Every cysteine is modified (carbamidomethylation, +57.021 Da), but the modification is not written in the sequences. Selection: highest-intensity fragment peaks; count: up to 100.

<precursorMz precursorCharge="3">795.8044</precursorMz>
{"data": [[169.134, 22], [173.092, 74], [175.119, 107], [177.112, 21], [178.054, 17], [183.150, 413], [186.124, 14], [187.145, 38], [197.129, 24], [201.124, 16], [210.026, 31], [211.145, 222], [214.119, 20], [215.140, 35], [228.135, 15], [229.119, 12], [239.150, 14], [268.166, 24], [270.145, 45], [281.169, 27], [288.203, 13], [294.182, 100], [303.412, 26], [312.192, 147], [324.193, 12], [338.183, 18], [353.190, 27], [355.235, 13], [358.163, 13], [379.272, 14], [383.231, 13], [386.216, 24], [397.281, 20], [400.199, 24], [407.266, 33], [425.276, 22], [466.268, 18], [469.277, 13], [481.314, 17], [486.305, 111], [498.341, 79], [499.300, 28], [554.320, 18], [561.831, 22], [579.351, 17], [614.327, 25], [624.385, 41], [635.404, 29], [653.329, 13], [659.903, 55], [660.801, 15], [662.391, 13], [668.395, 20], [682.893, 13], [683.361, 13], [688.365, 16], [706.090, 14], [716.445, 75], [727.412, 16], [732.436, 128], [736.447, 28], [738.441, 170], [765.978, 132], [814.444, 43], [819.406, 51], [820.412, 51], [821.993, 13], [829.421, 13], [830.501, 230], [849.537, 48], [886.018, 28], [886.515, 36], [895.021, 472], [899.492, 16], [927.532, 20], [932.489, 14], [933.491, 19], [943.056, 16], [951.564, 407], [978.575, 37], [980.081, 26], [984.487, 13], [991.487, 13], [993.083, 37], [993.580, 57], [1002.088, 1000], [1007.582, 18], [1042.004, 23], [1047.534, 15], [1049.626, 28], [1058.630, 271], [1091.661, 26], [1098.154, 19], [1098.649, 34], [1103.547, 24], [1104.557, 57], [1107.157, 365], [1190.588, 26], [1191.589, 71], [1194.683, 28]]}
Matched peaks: 173.09 [b2] | 175.12 [y1] | 183.15 [int PL-28] | 187.15 [int LT-28] | 197.13 [int LT-18] | 201.12 [int EV-28] | 211.15 [int PL] | 215.14 [int LT] | 229.12 [int EV] | 270.15 [b3] | 288.20 [y2] | 294.18 [int PLT-18] | 312.19 [int PLT] | 355.24 [a4] | 358.16 [int EEV] | 383.23 [b4] | 425.28 [int PLTI] | 466.27 [b5-18] | 481.31 [y4-17] | 498.34 [y4] | 554.32 [int PLTIE] | 579.35 [b6-18] | 624.39 [y10^2+] | 635.40 [y5] | 659.90 [y11^2+] | 683.36 [int PLTIEE] | 706.09 [y18^3+] | 716.45 [y12^2+] | 736.45 [y6] | 738.44 [y19^3+] | 765.98 [y13^2+] | 821.99 [y14-17^2+] | 830.50 [y14^2+] | 849.54 [y7] | 886.02 [y15-18^2+] | 886.52 [y15-17^2+] | 895.02 [y15^2+] | 943.06 [y16-17^2+] | 951.56 [y16^2+] | 978.58 [y8] | 993.08 [y17-18^2+] | 993.58 [y17-17^2+] | 1002.09 [y17^2+] | 1049.63 [y18-18^2+] | 1058.63 [y18^2+] | 1091.66 [y9] | 1098.15 [y19-18^2+] | 1098.65 [y19-17^2+] | 1107.16 [y19^2+]
Proposed sequence: TAPLTIEEVLARIELTHPLIR (50%); else TAPLTIEEVLARIELTHPLLR (50%)
Mass alone cannot separate the I and L versions.
Measured neutral mass: 2384.391 Da

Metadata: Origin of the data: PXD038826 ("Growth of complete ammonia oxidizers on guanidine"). The sample material stems from Candidatus Nitrospira inopinata. The digesting enzyme was trypsin. Recorded with HCD fragmentation (instrument: Q Exactive HF).